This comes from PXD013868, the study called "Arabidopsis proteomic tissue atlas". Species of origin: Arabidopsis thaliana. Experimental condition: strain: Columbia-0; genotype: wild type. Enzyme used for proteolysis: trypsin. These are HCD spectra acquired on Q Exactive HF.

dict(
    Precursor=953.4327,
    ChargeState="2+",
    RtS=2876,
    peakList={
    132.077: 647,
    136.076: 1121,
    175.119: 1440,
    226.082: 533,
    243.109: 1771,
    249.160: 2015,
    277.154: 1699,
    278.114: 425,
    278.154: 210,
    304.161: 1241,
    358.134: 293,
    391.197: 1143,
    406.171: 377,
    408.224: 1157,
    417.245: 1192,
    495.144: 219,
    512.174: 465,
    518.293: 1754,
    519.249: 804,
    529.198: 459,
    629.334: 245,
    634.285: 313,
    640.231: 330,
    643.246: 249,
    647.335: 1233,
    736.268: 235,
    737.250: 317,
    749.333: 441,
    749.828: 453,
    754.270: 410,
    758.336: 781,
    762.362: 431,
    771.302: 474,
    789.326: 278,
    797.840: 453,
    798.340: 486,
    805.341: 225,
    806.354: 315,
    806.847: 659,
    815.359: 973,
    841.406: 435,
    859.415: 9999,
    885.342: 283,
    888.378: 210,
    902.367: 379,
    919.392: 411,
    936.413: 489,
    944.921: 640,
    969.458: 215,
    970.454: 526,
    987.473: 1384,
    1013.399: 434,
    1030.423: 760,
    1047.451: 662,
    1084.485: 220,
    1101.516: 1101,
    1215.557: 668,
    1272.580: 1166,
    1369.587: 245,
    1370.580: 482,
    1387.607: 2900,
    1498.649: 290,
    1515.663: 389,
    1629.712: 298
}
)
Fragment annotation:
175.12	y1
304.16	y2
417.25	y3
518.29	y4
647.34	y5
762.36	y6
859.42	y7
987.47	y8
1101.52	y9
1215.56	y10
1272.58	y11
1387.61	y12
1515.66	y13
758.34	y13²⁺
1629.71	y14
815.36	y14²⁺
277.15	b2
391.20	b3
634.29	b5
805.34	b7
919.39	b8
1047.45	b9
841.41	y7-H2O
969.46	y8-H2O
970.45	y8-NH3
1084.49	y9-NH3
1369.59	y12-H2O
1498.65	y13-NH3
749.33	y13-H2O²⁺
749.83	y13-NH3²⁺
806.35	y14-H2O²⁺
806.85	y14-NH3²⁺
888.38	y15-NH3²⁺
902.37	b8-NH3
1030.42	b9-NH3
249.16	a2
944.92	parent-NH3²⁺
243.11	internal NQ
278.11	internal YN
358.13	internal NQN[Deamidated]
406.17	internal YNQ
136.08	imm(Y)
Peptide candidates:
  LYNQN[Deamidated]GNNQPDETLER (0.99)
Modifications: deamidation on N5 | Formula: C78H120N24O32 | Calculated monoisotopic mass: 1904.8500 Da | Mass error: +0.4 ppm | Matched intensity: 82% | Cleavages seen: 14 of 15 | Residues the ladder does not order: L1-Y2